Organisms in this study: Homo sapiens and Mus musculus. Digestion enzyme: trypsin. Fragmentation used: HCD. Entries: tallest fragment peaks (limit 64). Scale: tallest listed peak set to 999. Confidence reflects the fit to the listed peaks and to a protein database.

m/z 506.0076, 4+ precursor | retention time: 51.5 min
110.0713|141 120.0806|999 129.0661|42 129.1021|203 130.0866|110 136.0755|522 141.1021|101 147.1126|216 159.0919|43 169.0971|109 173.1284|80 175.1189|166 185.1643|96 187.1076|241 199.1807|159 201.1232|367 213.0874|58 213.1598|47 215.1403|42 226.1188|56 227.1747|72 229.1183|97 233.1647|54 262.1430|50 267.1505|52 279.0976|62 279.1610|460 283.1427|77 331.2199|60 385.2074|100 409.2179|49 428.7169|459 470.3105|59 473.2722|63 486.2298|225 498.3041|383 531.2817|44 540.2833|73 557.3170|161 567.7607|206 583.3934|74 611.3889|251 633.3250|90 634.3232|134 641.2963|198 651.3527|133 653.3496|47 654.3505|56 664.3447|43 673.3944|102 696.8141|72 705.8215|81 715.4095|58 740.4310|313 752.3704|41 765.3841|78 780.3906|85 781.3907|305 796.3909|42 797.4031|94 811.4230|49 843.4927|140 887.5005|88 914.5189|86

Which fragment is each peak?
175.1189 -> y1; 331.2199 -> y2; 557.3170 -> y4; 279.1610 -> y4++; 428.7169 -> y7++; 486.2298 -> y8++; 567.7607 -> y9++; 641.2963 -> y10++; 705.8215 -> y11++; 498.3041 -> b4; 611.3889 -> b5; 740.4310 -> b6; 887.5005 -> b7; 781.3907 -> b13++; 540.2833 -> y4-NH3; 752.3704 -> y6-NH3; 696.8141 -> y11-H2O++; 470.3105 -> a4; 583.3934 -> a5; 199.1807 -> int(LL-CO); 213.0874 -> int(PD); 227.1747 -> int(LL); 279.0976 -> int(YD); 120.0806 -> immonium F; 136.0755 -> immonium Y

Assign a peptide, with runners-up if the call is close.
#1 DRLLIEFYDSPDPERR 99%